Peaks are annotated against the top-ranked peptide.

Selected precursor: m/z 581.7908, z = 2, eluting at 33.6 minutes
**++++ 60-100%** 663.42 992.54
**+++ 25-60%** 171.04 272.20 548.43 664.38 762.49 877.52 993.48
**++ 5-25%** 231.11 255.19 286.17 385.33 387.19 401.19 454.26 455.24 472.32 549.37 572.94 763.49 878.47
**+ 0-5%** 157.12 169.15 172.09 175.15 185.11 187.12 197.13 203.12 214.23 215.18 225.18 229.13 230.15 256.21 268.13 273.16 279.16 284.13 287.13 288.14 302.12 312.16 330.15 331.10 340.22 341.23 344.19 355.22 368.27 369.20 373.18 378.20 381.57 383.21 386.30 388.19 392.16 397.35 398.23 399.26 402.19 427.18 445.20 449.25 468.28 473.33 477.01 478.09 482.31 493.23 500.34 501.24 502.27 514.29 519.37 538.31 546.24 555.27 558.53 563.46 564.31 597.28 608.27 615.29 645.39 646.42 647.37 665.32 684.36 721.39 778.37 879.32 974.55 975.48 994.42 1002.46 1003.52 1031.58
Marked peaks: 175.15: y(1) +R | 272.20: y(2) +P | 385.33: y(3) +L | 548.43: y(4) +Y | 663.42: y(5) +D | 762.49: y(6) +V | 877.52: y(7) +D | 992.54: y(8) +D | 171.04: b(2) +GL | 286.17: b(3) +D | 401.19: b(4) +D | 500.34: b(5) +V | 255.19: y(2)-NH3 | 974.55: y(8)-H2O | 383.21: b(4)-H2O | 482.31: b(5)-H2O | 472.32: a(5) | 572.94: precursor-H2O++ | 386.30: y(3) iso1 | 402.19: b(4) iso1 | 501.24: b(5) iso1 | 549.37: y(4) iso1 | 664.38: y(5) iso1 | 763.49: y(6) iso1 | 878.47: y(7) iso1 | 993.48: y(8) iso1
Suggested sequence: GLDDVDYLPR
Probability correct: 0.99
Also possible: none close
PTMs: none; Precursor error: +0.4 ppm; Intensity explained: 81%; Bonds covered: 8 of 9; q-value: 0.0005; Residues whose order the peaks leave open: G1-L2

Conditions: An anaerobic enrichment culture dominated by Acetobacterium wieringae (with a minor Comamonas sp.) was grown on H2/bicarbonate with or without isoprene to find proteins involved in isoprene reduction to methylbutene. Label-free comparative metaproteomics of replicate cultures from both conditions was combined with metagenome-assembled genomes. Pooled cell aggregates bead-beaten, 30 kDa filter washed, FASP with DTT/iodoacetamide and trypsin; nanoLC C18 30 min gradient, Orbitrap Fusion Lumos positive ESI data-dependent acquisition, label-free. Sample conditions: organism: enrichment culture (Acetobacterium wieringae and Comamonas sp.); material: cells; medium: H2/bicarbonate minimal medium; treatment: isoprene; time: 10 days. Proteins were subjected to digestion with trypsin. Setup: Orbitrap Fusion Lumos, HCD. Fragment m/z values are accurate only to about 0.5.